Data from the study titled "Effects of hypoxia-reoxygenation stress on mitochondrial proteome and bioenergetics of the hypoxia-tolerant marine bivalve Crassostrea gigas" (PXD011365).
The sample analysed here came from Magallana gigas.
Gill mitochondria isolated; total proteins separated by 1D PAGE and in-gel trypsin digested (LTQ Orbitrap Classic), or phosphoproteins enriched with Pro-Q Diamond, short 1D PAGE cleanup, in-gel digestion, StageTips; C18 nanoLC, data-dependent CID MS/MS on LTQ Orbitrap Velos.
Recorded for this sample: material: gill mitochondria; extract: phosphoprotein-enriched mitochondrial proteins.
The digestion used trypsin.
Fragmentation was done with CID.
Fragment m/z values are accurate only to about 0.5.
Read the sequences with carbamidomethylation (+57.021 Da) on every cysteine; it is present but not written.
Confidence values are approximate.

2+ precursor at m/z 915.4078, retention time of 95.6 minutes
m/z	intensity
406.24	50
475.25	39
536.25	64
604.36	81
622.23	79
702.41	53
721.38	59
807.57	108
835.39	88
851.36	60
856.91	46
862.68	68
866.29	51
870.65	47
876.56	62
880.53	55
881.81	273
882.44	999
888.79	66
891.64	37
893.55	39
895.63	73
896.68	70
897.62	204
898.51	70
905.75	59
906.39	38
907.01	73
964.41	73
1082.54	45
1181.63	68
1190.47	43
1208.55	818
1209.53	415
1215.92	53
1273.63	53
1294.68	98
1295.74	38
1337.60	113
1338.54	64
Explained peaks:
mz,ion
721.38,y7
835.39,y8 +N
964.41,y9 +E
1208.55,y11 +PF
1337.60,y12 +E
807.57,y14^2 +FE
622.23,b5
866.29,b7 +PF
1190.47,y11-H2O
475.25,b4-H2O
906.39,precursor-H2O^2
1209.53,y11+i
1338.54,y12+i
Ranking: {"ESFEEPFENSETSLGK": "probable"}
Modified residues: none
Molecular formula: C79H116N18O32
Calculated mass: 1828.8003 Da
Matched intensity: 41%
Cleavages seen: 6 of 15
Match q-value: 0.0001
Order not shown by the fragments: E1-S2, F3-E4, P6-F7, S10-K16